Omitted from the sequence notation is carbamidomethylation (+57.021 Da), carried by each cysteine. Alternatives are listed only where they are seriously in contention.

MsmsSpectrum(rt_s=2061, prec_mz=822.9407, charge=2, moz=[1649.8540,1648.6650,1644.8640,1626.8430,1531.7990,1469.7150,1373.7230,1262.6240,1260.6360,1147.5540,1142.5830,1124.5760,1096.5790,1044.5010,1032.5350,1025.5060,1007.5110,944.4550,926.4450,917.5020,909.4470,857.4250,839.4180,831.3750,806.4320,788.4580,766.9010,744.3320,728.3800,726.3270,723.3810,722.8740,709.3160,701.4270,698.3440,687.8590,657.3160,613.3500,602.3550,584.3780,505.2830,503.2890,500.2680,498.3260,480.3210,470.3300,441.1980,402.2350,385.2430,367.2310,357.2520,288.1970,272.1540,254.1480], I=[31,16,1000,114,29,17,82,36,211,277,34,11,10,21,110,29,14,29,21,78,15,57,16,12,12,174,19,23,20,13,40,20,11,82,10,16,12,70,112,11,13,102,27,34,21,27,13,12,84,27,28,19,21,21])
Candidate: LSALLDDESVVTNLR - almost certain, 99%
Elemental formula: C70H121N19O26 | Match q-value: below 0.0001 | Protein's organism: Periconia digitata | Precursor neutral mass: 1643.867 Da
Annotation: {"254.1480": "b3-H2O", "367.2310": "b4-H2O", "385.2430": "b4", "470.3300": "a5", "480.3210": "b5-H2O", "498.3260": "b5", "503.2890": "y4", "602.3550": "y5", "613.3500": "b6", "701.4270": "y6", "722.8740": "y13++", "728.3800": "b7", "788.4580": "y7", "839.4180": "b8-H2O", "857.4250": "b8", "917.5020": "y8", "926.4450": "b9-H2O", "944.4550": "b9", "1025.5060": "b10-H2O", "1032.5350": "y9", "1124.5760": "b11-H2O", "1142.5830": "b11", "1147.5540": "y10", "1260.6360": "y11", "1373.7230": "y12", "1531.7990": "y14", "1644.8640": "precursor"}

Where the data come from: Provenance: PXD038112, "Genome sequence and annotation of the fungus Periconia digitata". The biological material was derived from Periconia digitata. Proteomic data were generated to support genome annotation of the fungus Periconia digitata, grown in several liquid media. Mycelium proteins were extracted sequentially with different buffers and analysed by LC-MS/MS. Recorded for this sample: strain: Y3 (CNCM I-4278); material: mycelium. The proteins had been digested by trypsin. Recorded on timsTOF Pro.